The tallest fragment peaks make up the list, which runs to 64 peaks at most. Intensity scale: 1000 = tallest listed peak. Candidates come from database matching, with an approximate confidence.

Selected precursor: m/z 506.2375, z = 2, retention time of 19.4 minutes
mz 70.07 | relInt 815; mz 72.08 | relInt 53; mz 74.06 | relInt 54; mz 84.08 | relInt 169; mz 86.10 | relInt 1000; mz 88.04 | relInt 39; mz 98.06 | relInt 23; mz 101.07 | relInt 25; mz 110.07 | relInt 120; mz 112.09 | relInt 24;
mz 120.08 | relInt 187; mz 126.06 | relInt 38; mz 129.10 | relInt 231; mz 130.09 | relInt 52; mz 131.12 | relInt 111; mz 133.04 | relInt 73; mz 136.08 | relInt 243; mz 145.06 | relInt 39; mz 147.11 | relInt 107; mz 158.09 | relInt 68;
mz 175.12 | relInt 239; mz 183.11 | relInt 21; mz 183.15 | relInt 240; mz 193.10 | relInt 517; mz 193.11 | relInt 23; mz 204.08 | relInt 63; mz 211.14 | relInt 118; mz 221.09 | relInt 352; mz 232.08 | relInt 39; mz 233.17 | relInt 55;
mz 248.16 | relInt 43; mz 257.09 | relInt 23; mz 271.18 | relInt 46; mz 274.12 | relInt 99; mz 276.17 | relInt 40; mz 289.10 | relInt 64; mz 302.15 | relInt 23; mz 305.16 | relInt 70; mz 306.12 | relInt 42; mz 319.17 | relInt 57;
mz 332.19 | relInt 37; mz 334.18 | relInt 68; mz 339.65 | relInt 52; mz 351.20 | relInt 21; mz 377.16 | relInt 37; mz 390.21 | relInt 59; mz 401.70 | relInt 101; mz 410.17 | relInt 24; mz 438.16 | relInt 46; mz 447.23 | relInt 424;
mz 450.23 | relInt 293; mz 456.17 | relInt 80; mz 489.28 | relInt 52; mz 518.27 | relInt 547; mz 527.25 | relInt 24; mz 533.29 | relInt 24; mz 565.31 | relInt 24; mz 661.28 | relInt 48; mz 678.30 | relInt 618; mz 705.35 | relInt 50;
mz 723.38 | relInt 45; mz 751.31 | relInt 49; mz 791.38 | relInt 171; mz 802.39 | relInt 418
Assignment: GYLC[Carbamidomethyl]AGASGR
Assignment confidence: confident
Alternatives: none found
Precursor mass error: +0.1 ppm
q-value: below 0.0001
Protein's organism: Myxococcus xanthus
Measured neutral mass: 1010.460 Da
Residues the ladder does not order: G1-Y2, S8-G9
Annotated peaks:
m/z 175.12: y(1)
m/z 319.17: y(3)
m/z 390.21: y(4)
m/z 447.23: y(5)
m/z 518.27: y(6)
m/z 678.30: y(7)
m/z 339.65: y(7)²⁺
m/z 791.38: y(8)
m/z 221.09: b(2)
m/z 334.18: b(3)
m/z 158.09: y(1)-NH3
m/z 302.15: y(3)-NH3
m/z 661.28: y(7)-NH3
m/z 193.10: a(2)
m/z 145.06: int. SG
m/z 204.08: int. C[Carbamidomethyl]A-CO
m/z 232.08: int. C[Carbamidomethyl]A
m/z 274.12: int. LC[Carbamidomethyl]
m/z 289.10: int. C[Carbamidomethyl]AG
m/z 86.10: imm(L/I)
m/z 112.09: imm(R-NH3)
m/z 133.04: imm(C(cam))
m/z 136.08: imm(Y)

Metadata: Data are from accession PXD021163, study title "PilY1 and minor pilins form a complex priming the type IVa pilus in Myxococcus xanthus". The origin of the sample is Myxococcus xanthus DK 1622. Conditions of this sample: strain: DK1622 derivative. The enzyme used for digestion was trypsin. Tandem mass spectra were obtained on Q Exactive.